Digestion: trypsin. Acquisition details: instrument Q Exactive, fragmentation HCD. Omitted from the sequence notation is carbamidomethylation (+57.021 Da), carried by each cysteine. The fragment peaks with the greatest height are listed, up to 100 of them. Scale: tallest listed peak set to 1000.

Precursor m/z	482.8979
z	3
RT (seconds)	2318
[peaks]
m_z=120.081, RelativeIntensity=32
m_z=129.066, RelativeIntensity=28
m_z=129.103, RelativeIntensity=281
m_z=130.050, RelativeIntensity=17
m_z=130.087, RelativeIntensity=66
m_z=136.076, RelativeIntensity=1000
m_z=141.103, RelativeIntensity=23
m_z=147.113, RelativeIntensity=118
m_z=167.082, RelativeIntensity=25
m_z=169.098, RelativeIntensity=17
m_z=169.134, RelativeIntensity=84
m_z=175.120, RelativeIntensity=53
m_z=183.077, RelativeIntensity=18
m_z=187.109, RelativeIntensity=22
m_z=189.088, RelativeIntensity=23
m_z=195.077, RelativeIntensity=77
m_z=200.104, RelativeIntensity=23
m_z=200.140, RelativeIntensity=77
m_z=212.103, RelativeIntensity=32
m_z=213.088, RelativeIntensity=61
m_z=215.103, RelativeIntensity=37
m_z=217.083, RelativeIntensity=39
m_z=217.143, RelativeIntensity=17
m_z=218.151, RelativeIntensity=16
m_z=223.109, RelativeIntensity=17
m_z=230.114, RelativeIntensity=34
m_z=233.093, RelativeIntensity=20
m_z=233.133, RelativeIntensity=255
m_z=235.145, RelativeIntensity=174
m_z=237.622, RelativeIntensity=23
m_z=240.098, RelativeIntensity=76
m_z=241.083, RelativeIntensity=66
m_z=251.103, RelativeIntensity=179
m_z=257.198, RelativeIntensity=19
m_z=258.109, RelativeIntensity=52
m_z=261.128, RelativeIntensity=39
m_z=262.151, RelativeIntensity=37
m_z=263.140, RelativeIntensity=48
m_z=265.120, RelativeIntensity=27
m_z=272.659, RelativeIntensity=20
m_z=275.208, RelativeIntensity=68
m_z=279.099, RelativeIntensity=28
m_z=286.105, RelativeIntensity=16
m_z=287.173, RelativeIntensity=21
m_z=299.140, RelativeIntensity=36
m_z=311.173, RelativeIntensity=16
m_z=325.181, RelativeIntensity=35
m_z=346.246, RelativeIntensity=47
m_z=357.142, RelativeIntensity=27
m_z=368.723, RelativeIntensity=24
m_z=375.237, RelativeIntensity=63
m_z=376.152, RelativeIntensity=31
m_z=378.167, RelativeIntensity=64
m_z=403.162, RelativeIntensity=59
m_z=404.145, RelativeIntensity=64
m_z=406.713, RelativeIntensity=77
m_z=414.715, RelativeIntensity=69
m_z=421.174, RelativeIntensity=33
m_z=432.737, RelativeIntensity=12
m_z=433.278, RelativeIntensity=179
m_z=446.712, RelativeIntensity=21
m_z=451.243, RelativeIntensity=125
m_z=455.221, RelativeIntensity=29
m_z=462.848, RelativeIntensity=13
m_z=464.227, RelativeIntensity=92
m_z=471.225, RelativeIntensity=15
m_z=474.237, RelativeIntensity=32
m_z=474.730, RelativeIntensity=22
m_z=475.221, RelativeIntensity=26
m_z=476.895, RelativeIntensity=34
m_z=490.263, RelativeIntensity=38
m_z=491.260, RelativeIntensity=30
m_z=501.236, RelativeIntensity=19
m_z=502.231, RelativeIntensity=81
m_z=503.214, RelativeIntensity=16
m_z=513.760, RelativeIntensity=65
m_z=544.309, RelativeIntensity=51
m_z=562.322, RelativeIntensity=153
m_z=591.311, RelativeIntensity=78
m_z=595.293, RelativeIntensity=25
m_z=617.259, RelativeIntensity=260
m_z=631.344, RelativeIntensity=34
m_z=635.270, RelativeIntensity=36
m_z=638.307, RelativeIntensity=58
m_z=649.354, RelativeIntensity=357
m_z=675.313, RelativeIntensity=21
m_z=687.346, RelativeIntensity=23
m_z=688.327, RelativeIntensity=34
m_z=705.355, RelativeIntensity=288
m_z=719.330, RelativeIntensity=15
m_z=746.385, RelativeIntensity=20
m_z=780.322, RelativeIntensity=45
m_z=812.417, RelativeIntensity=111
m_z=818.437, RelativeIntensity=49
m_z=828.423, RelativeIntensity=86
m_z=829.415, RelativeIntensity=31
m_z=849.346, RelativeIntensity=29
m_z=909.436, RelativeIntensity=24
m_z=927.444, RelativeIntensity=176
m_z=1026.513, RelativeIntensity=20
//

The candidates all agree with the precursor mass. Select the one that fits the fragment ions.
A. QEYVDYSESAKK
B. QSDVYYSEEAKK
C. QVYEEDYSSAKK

It's A: QEYVDYSESAKK. Matched b and y fragment ions: 18 for A, 3 for B and 7 for C.

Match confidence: 99%
Fragment assignments: y1-H2O 129.103, y1-NH3 130.087, immonium Y 136.076, y1 147.113, internal VD-CO 187.109, internal SE-CO 189.088, internal AK 200.140, internal VD 215.103, internal SE 217.083, y4++ 217.143, internal YS-CO 223.109, a2 230.114, internal YS-H2O 233.093, internal YV-CO 235.145, b2-H2O 240.098, b2-NH3 241.083, internal YS 251.103, y2-H2O 257.198, b2 258.109, internal YV 263.140, y5-H2O++ 272.659, y2 275.208, internal DY 279.099, internal SAK 287.173, y6++ 325.181, y3 346.246, internal YVD 378.167, b3-H2O 403.162, b3-NH3 404.145, y7++ 406.713, b3 421.174, y4 433.278, y8-H2O++ 455.221, y8++ 464.227, p-H2O+++ 476.895, b4-H2O 502.231, b4-NH3 503.214, y9++ 513.760, y5-H2O 544.309, y5 562.322, y10++ 595.293, b5-H2O 617.259, y6-H2O 631.344, b5 635.270, y6 649.354, b6-H2O 780.322, y7 812.417, y8-H2O 909.436, y8 927.444, y9 1026.513